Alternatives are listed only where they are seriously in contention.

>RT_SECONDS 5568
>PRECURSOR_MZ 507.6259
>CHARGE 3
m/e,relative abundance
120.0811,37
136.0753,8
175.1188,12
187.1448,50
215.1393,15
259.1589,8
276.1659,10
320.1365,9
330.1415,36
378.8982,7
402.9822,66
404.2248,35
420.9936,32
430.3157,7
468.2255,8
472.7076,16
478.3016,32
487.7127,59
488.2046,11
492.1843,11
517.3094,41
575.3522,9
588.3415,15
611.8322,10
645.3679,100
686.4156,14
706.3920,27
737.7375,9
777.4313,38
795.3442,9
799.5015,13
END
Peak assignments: 175.12 is y1; 276.17 is y2; 404.22 is y3; 517.31 is y4; 259.16 is y4++; 588.34 is y5; 645.37 is y6; 478.30 is b5; 575.35 is b6; 706.39 is b7; 777.43 is b8; 468.23 is internal-PAPMA
Peptide call: LPVPAPMAVGAIQTR
Probability correct: 0.99
PTMs: none | Calculated monoisotopic mass: 1519.8545 Da | Mass error: +0.9 ppm | Matched intensity: 44% | Protein's organism: Escherichia coli | Stretches of unproven order: L1-A5

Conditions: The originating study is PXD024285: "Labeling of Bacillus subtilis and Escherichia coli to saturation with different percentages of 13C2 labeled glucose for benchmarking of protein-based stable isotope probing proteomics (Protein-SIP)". Organisms in this study: Escherichia coli and Bacillus subtilis subsp. subtilis 6051-HGW. Experimental condition: strain: K12; material: cells; medium: M9 minimal medium with glucose; treatment: glucose-2-13C labeling; dose: 0% 13C2 glucose (natural abundance). Proteolysis: trypsin. Fragmentation: HCD; instrument: Q Exactive Plus.